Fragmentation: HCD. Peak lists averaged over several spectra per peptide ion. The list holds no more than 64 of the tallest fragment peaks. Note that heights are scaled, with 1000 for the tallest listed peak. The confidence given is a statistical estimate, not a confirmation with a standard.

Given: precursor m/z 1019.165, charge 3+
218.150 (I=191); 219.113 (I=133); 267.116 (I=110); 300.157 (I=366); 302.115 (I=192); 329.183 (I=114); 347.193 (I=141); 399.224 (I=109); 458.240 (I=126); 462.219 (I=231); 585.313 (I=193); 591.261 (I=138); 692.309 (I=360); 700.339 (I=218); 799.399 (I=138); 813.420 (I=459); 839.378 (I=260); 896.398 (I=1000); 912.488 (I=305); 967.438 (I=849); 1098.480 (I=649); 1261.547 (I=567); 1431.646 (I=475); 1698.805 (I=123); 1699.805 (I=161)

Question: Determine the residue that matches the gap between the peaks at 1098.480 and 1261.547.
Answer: The gap is 163.067, which matches tyrosine (Y), residue mass 163.063.

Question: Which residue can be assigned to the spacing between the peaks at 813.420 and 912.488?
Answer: gap=99.068; residue=valine (V); residue mass=99.068

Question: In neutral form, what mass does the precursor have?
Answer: First m/z − 1.00728, then × 3: 3054.473 Da.

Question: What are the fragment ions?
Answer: y2 (218.15), b3 (300.16), internal-DW (302.12), y3-H2O (329.18), y3 (347.19), y4 (462.22), b5 (585.31), y5 (591.26), y6 (692.31), b6 (700.34), b7 (813.42), y7 (839.38), y8 (896.40), b8 (912.49), y9 (967.44), y10 (1098.48), y11 (1261.55), y13 (1431.65), y16 (1698.81), y16 isotope (1699.81)

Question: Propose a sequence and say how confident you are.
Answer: ALDWVDLVLC[Carbamidomethyl]TAGPIGLYMAGFTEDEAK
Conf.: near certain, 99%